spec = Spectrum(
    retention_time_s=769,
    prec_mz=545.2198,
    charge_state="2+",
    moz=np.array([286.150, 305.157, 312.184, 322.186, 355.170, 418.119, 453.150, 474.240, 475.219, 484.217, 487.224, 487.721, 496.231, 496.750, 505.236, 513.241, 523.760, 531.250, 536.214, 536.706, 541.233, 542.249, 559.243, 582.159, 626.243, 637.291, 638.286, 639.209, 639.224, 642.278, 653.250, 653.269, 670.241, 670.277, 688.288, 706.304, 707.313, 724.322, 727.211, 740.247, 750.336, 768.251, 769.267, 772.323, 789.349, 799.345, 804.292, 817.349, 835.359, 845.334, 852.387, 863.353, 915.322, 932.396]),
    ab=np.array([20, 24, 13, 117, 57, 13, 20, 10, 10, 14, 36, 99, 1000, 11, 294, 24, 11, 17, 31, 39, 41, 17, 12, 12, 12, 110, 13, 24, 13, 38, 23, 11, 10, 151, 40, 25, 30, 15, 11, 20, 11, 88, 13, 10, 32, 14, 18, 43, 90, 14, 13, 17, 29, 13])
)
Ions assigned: b2 at 286.150 | y2-NH3 at 305.157 | y2 at 322.186 | b3-H3PO4 at 355.170 | b3 at 453.150 | parent-H3PO4(2+) at 496.231 | parent-H2O(2+) at 536.214 | parent-NH3(2+) at 536.706 | b5-H3PO4 at 541.233 | y5 at 637.291 | b5 at 639.209 | b6-H3PO4 at 670.277 | y6-H3PO4 at 706.304 | b6 at 768.251 | y6 at 804.292 | b7-H3PO4 at 817.349 | y7-H3PO4 at 835.359 | b7 at 915.322
Leading candidate: RES[Phospho]GEEFR
Est. probability: 0.99
Formula: C41H65N14O19P
Calculated monoisotopic mass: 1088.4288 Da
Precursor mass error: -3.4 ppm
Matched intensity: 67%
Bond coverage: 5 of 7
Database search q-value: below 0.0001
Protein: Alpha-2-macroglobulin receptor-associated protein (LRPAP1, P30533)
Position in protein: 48-55
Observed mass: 1088.425 Da

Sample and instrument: The sample originates from Homo sapiens. The protease here was trypsin. Instrument used: autoflex.